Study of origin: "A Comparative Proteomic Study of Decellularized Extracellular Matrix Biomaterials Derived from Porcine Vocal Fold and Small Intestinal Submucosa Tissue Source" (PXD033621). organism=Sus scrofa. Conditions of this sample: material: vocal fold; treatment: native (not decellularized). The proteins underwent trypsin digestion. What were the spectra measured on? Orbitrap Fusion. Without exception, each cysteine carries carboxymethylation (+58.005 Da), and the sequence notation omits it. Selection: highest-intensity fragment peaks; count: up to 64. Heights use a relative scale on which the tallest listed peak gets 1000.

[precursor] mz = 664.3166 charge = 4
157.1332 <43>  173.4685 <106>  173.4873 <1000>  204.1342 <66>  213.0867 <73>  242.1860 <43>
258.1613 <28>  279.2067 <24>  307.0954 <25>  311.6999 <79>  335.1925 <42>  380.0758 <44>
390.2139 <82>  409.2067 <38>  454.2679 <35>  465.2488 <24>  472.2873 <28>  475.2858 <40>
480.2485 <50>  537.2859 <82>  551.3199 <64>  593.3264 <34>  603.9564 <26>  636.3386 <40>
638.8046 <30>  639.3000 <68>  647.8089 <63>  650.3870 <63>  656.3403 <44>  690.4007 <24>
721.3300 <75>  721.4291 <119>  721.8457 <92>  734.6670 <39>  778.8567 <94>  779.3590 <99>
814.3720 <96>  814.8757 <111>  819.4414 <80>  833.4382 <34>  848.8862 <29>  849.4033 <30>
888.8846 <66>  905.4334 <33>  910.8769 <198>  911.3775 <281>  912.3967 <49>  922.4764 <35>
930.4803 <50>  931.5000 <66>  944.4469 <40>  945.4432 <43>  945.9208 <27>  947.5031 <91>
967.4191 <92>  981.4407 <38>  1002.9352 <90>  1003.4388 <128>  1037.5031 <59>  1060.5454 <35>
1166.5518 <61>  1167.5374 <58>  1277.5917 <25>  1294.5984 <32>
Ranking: no peptide assigned
Precursor neutral mass: 2653.237 Da